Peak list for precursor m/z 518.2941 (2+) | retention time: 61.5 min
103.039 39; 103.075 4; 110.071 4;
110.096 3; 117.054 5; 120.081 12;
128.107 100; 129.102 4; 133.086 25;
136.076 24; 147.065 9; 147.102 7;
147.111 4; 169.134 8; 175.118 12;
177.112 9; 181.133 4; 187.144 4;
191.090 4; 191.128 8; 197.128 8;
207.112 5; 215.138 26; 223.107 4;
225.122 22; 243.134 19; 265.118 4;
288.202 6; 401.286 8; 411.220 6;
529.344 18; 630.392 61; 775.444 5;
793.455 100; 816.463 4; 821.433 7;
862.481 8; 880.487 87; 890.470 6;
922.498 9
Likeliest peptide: [Acetyl]-LSYTQLLR
P(correct): 99%
Modifications: acetylation on the N-terminus | Mass error: -2.3 ppm | Explained intensity: 71% | Bonds covered: 7 of 7 | Taxon: Homo sapiens | Residues the ladder does not order: none
Matched peaks: 175.118 (y1) | 288.202 (y2) | 401.286 (y3) | 529.344 (y4) | 630.392 (y5) | 793.455 (y6) | 880.487 (y7) | 243.134 (b2) | 775.444 (y6-H2O) | 862.481 (y7-H2O) | 225.122 (b2-H2O) | 128.107 (a1) | 215.138 (a2) | 265.118 (int. YT) | 136.076 (imm(Y))

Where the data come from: Sample species: Homo sapiens. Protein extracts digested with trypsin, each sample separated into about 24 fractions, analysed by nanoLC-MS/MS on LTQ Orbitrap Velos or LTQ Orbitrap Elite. Proteolytic enzyme: trypsin. The fragments were produced by HCD.